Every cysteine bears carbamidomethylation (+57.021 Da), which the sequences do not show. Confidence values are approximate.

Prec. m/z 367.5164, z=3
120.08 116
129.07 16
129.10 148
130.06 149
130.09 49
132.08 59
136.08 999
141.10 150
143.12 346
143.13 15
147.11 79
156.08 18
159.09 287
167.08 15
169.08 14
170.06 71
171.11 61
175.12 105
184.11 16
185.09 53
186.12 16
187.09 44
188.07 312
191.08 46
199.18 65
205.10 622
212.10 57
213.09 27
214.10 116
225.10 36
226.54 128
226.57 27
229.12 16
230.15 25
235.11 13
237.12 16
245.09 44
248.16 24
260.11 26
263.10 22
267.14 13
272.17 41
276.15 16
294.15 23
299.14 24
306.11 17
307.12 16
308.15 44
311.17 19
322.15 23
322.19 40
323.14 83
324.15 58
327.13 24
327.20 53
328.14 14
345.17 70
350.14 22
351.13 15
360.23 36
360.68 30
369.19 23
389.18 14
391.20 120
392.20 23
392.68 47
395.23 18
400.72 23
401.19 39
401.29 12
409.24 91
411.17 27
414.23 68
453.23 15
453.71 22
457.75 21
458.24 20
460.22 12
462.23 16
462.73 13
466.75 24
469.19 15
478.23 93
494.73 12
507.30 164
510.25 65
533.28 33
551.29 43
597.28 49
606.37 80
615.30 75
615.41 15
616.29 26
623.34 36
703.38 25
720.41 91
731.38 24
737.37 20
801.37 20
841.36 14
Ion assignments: 147.11 y1 | 294.15 y2 | 391.20 y3 | 478.23 y4 | 615.30 y5 | 308.15 y5++ | 801.37 y6 | 401.19 y6++ | 129.10 y1-H2O | 130.09 y1-NH3 | 230.15 y2-CH4SO | 327.20 y3-CH4SO | 414.23 y4-CH4SO | 460.22 y4-H2O | 551.29 y5-CH4SO | 597.28 y5-H2O | 276.15 y5-CH4SO++ | 299.14 y5-H2O++ | 737.37 y6-CH4SO | 369.19 y6-CH4SO++ | 392.68 y6-NH3++ | 272.17 a2 | 159.09 imm. W
Leading candidate: LWWHSPM[Oxidation]K
Estimated probability: 0.99
Elemental formula: C53H73N13O11S
Calculated monoisotopic mass: 1099.5273 Da
Error: +0.0 ppm
Bond coverage: 6 of 7
Source protein: Dipeptidyl aminopeptidase/acylaminoacyl peptidase (Ferpe_1527, H9UDK2)
Position in protein: 582-589
Order not shown by the fragments: L1-W2
Likely also present: GLDPNVFGKR, charge 3, m/z 368.20; its peaks: 171.11 b2 | 175.12 y1 | 360.23 y3 | 507.30 y4 | 606.37 y5 | 720.41 y6

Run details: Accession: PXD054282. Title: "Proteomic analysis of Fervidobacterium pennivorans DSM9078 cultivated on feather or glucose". Organism of origin: Fervidobacterium pennivorans DSM 9078. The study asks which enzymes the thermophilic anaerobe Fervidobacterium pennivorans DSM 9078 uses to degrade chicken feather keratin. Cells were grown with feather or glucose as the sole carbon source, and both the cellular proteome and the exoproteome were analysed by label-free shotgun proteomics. Proteins were extracted by bead-beating, briefly run into SDS-PAGE as a single band, alkylated and digested with trypsin. Peptides were analysed on an Orbitrap Exploris 480 in data-dependent mode and quantified by spectral counting. Conditions of this sample: strain: DSM 9078; genome: CP003260. The proteins underwent trypsin digestion. The peptides were measured on Orbitrap Exploris 480.